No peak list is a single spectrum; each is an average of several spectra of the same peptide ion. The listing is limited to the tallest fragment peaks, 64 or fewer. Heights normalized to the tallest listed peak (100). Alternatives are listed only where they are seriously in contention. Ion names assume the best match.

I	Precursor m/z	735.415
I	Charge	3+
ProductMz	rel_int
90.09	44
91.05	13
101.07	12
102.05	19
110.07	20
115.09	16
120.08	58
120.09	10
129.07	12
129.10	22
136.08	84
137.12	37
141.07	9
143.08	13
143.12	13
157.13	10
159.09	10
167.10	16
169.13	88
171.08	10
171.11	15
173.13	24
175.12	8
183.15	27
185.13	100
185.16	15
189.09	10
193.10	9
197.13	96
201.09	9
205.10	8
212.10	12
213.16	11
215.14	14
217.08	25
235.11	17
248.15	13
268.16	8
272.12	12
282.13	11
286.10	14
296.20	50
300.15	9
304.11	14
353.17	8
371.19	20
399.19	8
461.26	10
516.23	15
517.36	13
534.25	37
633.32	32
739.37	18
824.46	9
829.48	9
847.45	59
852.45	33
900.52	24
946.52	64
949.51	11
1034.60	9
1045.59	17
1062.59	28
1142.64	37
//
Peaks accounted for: y1 185.13; y2 300.15; y3 371.19; y4 534.25; y5 633.32; y7 847.45; y8 946.52; y9 1045.59; y10 1142.64; b2 217.08; b3 304.11; b7 739.37; b8 852.45; b9 949.51; b10 1062.59; b3-H2O 286.10; b4-H2O 399.19; a2 189.09; a8 824.46; a10 1034.60; GL-CO internal 143.12; PV-CO internal 169.13; GL internal 171.11; VI-CO internal 185.16; PV internal 197.13; VI internal 213.16; IT internal 215.14; YA internal 235.11; GLP internal 268.16; PVV internal 296.20; E immonium 102.05; Y immonium 136.08
Interpretation: TDSIEK[Label:13C(6)15N(2)]GLPIPVVITVYADR[Label:13C(6)15N(4)]
ID confidence: 0.99
Modified residues: a heavy SILAC label on K6 and a heavy SILAC label on R20
Theoretical neutral mass: 2203.2219 Da
Explained intensity: 65%
Bond coverage: 14 of 19
Organism: Escherichia coli
Order taken from the database: T1-D2, I4-G7, I14-T15

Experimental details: The sample derives from Escherichia coli. Which fragmentation method? HCD.